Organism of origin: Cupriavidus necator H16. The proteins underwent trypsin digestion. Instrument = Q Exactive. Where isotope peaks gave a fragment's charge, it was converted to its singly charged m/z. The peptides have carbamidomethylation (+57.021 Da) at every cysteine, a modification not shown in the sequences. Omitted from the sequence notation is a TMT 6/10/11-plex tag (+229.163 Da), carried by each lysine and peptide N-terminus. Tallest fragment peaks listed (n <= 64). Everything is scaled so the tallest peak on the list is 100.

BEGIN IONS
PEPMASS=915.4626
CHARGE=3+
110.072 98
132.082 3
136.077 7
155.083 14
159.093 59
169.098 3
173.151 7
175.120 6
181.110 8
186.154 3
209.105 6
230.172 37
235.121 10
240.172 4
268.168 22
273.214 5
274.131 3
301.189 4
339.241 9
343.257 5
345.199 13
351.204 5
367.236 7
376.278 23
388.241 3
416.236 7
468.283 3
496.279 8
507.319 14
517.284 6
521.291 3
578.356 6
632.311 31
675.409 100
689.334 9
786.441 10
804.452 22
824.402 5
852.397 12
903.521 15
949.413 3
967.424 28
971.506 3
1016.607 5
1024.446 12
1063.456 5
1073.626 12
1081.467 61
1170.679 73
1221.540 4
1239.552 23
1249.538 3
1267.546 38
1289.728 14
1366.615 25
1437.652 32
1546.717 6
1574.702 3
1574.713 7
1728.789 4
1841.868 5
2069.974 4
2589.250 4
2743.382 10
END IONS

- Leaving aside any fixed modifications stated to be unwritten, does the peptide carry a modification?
  No, there is none to report.

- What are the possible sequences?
  DATDGYDGGWVAHPGLVEPAMK
Probability correct: 99%
Alternative assignments: none close

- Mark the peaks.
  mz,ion
110.072,H immonium
136.077,Y immonium
155.083,internal PG
159.093,W immonium
169.098,internal PA
181.110,internal AH-CO
209.105,internal AH
230.172,intact tag
235.121,internal HP
268.168,internal PGL
345.199,b1
367.236,internal PGLV
376.278,y1
388.241,a2
416.236,b2
496.279,internal PGLVE
507.319,y2
517.284,b3
578.356,y3
632.311,b4
675.409,y4
689.334,b5
786.441,y5-H2O
804.452,y5
824.402,a6
852.397,b6
903.521,y6
949.413,b7-H2O
967.424,b7
1016.607,y7
1024.446,b8
1063.456,b9-H2O
1073.626,y8
1081.467,b9
1170.679,y9
1239.552,a10
1249.538,b10-H2O
1267.546,b10
1289.728,y10-H2O
1366.615,b11
1437.652,b12
1546.717,a13
1574.702,b13
1728.789,b15
1841.868,b16
2069.974,b18

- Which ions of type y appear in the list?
  y1, y2, y3, y4, y5, y6, y7, y8 and y9.